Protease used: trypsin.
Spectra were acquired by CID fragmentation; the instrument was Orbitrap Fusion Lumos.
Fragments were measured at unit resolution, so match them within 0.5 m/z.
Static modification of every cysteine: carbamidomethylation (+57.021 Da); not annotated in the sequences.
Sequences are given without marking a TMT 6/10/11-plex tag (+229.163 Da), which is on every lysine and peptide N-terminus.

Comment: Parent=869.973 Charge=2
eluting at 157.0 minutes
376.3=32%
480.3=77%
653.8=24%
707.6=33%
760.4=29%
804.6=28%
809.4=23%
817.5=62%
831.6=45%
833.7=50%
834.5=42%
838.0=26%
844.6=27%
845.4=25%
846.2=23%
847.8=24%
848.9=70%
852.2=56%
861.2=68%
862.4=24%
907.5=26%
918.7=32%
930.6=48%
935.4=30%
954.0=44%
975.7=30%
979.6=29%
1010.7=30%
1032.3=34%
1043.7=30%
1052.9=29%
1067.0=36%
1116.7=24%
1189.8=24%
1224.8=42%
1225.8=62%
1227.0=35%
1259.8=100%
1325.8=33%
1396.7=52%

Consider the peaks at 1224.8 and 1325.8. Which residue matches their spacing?
The spacing comes out at 101.0. That corresponds to threonine (T), residue mass 101.0.

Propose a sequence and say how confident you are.
1) LATNMAVITDFSAR [almost certain]

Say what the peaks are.
480.3 is y4, 809.4 is y7, 979.6 is y9, 1224.8 is y11, 1325.8 is y12, 1396.7 is y13, 760.4 is b5, 831.6 is b6, 930.6 is b7, 1043.7 is b8, 1259.8 is b10, 1116.7 is a9, 861.2 is precursor-H2O++

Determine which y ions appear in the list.
y4, y7, y9, y11, y12 and y13.

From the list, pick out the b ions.
b5, b6, b7, b8 and b10.

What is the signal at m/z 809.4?
The ion observed at m/z 809.4 is y7. It represents the last 7 residues (ITDFSAR), charge 1+.

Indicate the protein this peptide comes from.
Vacuolar protein sorting-associated protein 51 homolog (VPS51, Q9UID3), residues 139 to 152.